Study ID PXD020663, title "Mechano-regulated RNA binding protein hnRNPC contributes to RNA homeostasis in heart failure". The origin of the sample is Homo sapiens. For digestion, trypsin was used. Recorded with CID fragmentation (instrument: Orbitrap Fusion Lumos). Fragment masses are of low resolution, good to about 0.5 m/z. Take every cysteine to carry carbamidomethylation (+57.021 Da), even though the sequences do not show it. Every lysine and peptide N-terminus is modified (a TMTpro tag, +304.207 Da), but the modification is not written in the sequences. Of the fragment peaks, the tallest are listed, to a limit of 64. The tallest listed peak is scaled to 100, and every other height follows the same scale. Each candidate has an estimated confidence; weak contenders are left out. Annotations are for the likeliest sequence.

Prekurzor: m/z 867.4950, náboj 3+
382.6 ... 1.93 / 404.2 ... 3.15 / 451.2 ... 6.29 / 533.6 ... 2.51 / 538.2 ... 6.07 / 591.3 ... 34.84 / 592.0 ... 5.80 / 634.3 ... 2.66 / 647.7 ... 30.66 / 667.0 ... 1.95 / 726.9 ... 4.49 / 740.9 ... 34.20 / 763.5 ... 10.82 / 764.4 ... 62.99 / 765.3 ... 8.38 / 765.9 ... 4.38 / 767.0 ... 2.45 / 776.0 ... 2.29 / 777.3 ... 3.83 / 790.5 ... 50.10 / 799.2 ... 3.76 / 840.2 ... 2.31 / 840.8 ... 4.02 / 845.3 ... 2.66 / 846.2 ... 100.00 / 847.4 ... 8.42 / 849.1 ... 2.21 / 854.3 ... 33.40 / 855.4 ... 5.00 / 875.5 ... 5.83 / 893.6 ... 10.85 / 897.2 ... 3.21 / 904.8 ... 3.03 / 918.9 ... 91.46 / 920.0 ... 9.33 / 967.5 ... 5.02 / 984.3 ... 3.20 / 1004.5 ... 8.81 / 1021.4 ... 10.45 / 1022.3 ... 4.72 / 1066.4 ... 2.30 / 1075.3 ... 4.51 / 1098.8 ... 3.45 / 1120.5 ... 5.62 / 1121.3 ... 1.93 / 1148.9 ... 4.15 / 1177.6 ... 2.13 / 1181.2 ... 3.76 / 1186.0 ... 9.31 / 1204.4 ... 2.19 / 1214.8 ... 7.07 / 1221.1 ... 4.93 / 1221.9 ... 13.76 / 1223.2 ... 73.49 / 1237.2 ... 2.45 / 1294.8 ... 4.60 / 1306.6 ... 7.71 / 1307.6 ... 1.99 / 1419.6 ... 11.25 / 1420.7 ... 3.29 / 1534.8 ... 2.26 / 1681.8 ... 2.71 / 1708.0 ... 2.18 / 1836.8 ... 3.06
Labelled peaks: 404.2: b1, 451.2: y1, 538.2: y2, 591.3: b5²⁺, 634.3: b3, 647.7: b6²⁺, 740.9: b7²⁺, 764.4: y4, 765.3: y4+i, 790.5: b8²⁺, 854.3: b9²⁺, 875.5: y5-H2O, 893.6: y5, 918.9: b10²⁺, 967.5: b11²⁺, 984.3: y11²⁺, 1004.5: y6-NH3, 1021.4: y6, 1022.3: y6+i, 1120.5: y7, 1294.8: b6, 1306.6: y8, 1307.6: y8+i, 1419.6: y9, 1420.7: y9+i, 1534.8: y10, 1708.0: b9, 1836.8: b10
First choice: VTEKDIWVQEPESK
Reliability: almost certain
Modifications: only the fixed ones
Chemical formula: C99[13C]21H193N21[15N]6O35
Calculated mass: 2599.4679 Da
Precursor mass error: -1.8 ppm
Neutral mass: 2599.463 Da
Stretches of unproven order: T2-E3